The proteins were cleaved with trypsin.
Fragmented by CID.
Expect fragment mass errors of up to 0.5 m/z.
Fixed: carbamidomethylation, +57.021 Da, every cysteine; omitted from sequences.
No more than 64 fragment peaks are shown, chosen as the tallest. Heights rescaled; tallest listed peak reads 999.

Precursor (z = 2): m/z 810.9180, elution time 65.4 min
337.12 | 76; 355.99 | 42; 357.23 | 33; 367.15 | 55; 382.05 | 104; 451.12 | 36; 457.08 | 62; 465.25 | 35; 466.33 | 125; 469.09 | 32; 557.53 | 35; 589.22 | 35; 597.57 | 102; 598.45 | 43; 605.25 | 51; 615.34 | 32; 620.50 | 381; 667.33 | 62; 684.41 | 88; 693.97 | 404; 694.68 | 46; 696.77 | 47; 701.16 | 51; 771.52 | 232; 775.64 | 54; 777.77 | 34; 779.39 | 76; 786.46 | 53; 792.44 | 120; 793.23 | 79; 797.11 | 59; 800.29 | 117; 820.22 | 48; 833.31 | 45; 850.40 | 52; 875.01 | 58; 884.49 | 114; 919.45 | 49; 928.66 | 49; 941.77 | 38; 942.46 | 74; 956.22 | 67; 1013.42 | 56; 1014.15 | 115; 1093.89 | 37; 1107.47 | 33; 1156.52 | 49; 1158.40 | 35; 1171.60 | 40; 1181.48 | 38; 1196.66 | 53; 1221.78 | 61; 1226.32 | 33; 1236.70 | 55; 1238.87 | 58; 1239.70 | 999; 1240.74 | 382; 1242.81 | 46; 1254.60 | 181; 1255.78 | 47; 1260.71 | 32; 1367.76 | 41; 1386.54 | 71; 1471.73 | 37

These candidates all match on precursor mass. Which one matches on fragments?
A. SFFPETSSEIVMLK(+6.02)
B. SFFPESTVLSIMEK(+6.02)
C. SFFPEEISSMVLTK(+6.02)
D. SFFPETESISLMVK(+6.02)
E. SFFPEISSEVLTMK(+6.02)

SFFPEEISSMVLTK(+6.02), labeled C.

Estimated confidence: 0.99
Annotation: y11 at 1239.70; y12²⁺ at 693.97; y11 13C at 1240.74; y11²⁺ at 620.50; y7 at 771.52; b11 at 1254.60; y4 at 466.33; y8 at 884.49; b3 at 382.05; y5 at 597.57; y6 at 684.41; y6-NH3 at 667.33; y3 at 367.15; b11-H2O at 1236.70; b7 at 850.40; b8-H2O at 919.45; b11 13C at 1255.78; y5 13C at 598.45; b12 at 1367.76